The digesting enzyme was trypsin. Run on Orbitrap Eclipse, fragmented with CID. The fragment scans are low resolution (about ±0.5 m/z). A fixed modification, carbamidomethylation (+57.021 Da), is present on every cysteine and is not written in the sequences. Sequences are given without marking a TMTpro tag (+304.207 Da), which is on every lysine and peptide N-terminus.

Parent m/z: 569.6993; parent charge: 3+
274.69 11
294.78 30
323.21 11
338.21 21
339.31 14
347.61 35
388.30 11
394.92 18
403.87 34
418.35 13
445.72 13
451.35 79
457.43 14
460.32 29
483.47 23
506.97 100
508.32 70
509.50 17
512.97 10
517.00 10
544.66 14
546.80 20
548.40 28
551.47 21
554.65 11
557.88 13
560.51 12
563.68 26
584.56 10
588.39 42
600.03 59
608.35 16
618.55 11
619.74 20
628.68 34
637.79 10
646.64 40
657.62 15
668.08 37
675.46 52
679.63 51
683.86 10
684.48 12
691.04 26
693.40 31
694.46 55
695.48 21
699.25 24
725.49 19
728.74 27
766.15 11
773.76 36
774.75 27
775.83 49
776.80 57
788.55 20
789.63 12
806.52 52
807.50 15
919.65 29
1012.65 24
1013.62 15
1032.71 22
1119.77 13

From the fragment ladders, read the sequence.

Neutral mass 1706.076 Da (precursor m/z 569.6993, 3+).

From a start of water plus a proton (19.018), the y ions read from the C-terminal end:
y1 451.35: +432.33 = K(+304.21)
y2 588.39: +137.04 = H
y3 675.46: +87.07 = S
y4 788.55: +113.09 = L/I
Step from the last y ion to MH+: 918.53 = an unread stretch

The b ions, taken from the N-terminus, build up from a proton (1.007):
b1 418.35: +417.34 = L/I with the terminal +304.21
b3 693.40: +275.05 = a gap consistent with C(+57.02) + D, or F + Q, or M(+15.99) + Q
b4 806.52: +113.12 = L/I
b5 919.65: +113.13 = L/I
b6 1032.71: +113.06 = L/I
b7 1119.77: +87.06 = S
MH+ less water exceeds the last b ion by 569.30, corresponding to a gap consistent with H + K(+304.21)

These steps get as far as L<gap 275.05>LLLSHK, leaving the gaps open. Read L as L or I.

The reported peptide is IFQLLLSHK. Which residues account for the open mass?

275.05: FQ, 275.127 by calculation
Its calculated mass is 1706.074 Da, and the precursor gives 1706.076.

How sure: confident
Peak labels:
294.78,y2++
394.92,y4++ or b4-H2O++
403.87,b4++
418.35,b1+
451.35,y1+
460.32,b5++
517.00,b6++
551.47,b7-H2O++
560.51,b7++
588.39,y2+
628.68,b8++
675.46,y3+
693.40,b3+
788.55,y4+
789.63,y4+ isotope
806.52,b4+
807.50,b4+ isotope
919.65,b5+
1032.71,b6+
1119.77,b7+